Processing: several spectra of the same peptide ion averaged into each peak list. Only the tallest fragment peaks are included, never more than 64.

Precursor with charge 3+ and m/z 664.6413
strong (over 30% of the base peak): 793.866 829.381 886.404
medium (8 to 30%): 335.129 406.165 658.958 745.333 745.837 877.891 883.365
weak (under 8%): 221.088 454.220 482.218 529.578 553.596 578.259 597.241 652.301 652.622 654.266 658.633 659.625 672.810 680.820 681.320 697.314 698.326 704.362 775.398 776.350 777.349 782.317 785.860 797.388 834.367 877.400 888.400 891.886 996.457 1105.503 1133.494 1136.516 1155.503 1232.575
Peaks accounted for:
- y4+, 482.218
- y5+, 597.241
- y6+, 654.266
- y7+, 782.317
- y8+, 883.365
- y10+, 1133.494
- y11+, 1232.575
- y12++, 680.820
- y13++, 745.333
- y14++, 793.866
- y15++, 829.381
- y16++, 886.404
- b2+, 221.088
- b3+, 335.129
- b4+, 406.165
- b13++, 698.326
- y16-H2O++, 877.400
- y16-NH3++, 877.891
- parent-H2O+++, 658.633
- parent-NH3+++, 658.958
- int PQ(+0.98)QV, 454.220
- int PQ(+0.98)QVHI, 704.362
- y12++ 13C, 681.320
- y13++ 13C, 745.837
Sequences that fit: {"GYNAPQ(+0.98)QVHITQGDYDGK": "leaning, 70%", "GYNAPQQ(+0.98)VHITQGDYDGK": "doubtful, 30%"}
Localization is not certain.

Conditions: The sample was obtained from Zea mays. Fragmented using CID.